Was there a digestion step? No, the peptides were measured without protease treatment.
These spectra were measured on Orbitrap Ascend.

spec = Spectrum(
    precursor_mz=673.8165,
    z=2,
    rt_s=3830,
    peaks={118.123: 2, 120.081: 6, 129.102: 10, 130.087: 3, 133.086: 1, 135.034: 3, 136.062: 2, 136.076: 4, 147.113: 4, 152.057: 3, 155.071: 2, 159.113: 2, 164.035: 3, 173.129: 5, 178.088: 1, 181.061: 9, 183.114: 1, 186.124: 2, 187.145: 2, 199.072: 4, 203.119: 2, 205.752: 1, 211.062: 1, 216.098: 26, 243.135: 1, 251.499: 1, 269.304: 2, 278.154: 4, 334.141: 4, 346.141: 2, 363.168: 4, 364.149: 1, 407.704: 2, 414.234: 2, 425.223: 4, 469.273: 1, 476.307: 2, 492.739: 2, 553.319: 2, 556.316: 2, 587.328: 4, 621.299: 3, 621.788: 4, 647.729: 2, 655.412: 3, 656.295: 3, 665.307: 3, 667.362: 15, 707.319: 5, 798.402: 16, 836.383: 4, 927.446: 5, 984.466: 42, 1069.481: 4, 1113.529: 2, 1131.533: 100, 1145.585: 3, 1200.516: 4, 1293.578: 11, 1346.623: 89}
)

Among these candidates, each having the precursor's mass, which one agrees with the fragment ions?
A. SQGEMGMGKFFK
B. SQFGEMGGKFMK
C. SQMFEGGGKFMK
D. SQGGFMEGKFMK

Candidate B: SQFGEMGGKFMK. b and y ions with a match: 4 for A, 14 for B, 9 for C and 8 for D.

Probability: 0.99
Fragment assignments: imm F = 120.081 | y1-H2O = 129.102 | y1-NH3 = 130.087 | y1 = 147.113 | GK internal = 186.124 | b2-NH3 = 199.072 | b2 = 216.098 | y2 = 278.154 | FGE internal = 334.141 | b3-NH3 = 346.141 | b3 = 363.168 | y3 = 425.223 | y9^2+ = 492.739 | y4 = 553.319 | y11-H2O^2+ = 621.299 | y11-NH3^2+ = 621.788 | parent-NH3^2+ = 665.307 | y6 = 667.362 | y7 = 798.402 | y8 = 927.446 | y9 = 984.466 | b10 = 1069.481 | y10-H2O = 1113.529 | y10 = 1131.533 | b11 = 1200.516 | parent = 1346.623